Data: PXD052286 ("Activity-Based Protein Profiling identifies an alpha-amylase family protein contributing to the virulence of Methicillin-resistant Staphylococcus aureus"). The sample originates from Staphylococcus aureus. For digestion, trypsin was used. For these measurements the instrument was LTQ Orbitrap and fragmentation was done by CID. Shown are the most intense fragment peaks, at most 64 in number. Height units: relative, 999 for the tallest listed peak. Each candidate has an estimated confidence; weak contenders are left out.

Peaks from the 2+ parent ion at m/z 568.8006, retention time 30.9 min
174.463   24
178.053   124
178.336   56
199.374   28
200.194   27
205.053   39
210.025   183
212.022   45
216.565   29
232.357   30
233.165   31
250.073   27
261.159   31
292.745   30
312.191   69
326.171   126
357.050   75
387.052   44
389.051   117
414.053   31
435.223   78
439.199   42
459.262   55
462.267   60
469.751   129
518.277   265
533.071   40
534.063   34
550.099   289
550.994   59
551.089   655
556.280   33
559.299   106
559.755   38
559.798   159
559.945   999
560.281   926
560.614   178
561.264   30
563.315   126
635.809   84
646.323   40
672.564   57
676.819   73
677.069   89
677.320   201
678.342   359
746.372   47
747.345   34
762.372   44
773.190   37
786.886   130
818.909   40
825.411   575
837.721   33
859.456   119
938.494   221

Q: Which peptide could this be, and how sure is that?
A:
- TPIFDTSSLR | secure, 99%

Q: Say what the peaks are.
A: 462.267 [y4], 563.315 [y5], 678.342 [y6], 825.411 [y7], 938.494 [y8], 469.751 [y8++], 518.277 [y9++], 312.191 [b3], 459.262 [b4], 762.372 [b7], 556.280 [b5-H2O], 559.798 [parent-H2O++]

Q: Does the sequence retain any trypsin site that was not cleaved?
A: No missed cleavages.

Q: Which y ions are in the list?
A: y4, y5, y6, y7, y8 and y9.